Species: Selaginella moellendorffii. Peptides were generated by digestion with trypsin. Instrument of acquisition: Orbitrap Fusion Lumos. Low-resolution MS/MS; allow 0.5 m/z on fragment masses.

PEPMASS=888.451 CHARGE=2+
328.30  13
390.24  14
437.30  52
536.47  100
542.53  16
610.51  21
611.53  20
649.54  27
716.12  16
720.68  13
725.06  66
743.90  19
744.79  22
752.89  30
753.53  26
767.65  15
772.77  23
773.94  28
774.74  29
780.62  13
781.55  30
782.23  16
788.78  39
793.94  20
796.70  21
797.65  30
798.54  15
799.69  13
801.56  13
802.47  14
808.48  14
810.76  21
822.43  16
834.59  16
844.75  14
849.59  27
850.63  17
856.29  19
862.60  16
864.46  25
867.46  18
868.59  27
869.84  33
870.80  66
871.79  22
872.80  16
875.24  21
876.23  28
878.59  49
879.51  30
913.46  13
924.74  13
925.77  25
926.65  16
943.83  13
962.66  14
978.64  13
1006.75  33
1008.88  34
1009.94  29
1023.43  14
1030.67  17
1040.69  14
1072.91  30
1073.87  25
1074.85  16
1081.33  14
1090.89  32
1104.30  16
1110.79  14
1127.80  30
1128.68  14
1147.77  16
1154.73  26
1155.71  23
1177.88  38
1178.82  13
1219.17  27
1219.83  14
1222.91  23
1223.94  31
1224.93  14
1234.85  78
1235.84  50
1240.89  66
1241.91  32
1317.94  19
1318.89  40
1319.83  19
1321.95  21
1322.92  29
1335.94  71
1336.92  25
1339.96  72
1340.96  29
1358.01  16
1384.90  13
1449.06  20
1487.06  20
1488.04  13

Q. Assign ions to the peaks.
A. y4 at 536.47; y5 +I at 649.54; y6 +A at 720.68; y7 +N at 834.59; y9 +DG at 1006.75; y11 +GN at 1177.88; y12 +G at 1234.85; y13 +T at 1335.94; y14 +L at 1449.06; y14++ at 725.06; b3 +DVI at 328.30; b5 +LT at 542.53; b12 at 1127.80; b13 +I at 1240.89; b14 +V at 1339.96; b15 +F at 1487.06; y13-NH3 at 1318.89; b10-H2O at 924.74; b12-NH3 at 1110.79; b13-H2O at 1222.91; b14-H2O at 1321.95; b14-NH3 at 1322.92; b12 13C at 1128.68; y11 13C at 1178.82; y12 13C at 1235.84; b13 13C at 1241.91; y13-NH3 13C at 1319.83; y13 13C at 1336.92; b14 13C at 1340.96; b15 13C at 1488.04

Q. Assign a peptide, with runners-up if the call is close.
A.
- DVILTGGNDGNAIVFDR (99%)

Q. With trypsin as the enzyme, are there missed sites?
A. No.

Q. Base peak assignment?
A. Assignment for m/z 536.47: y4, i.e. the last 4 residues (VFDR), charge 1+.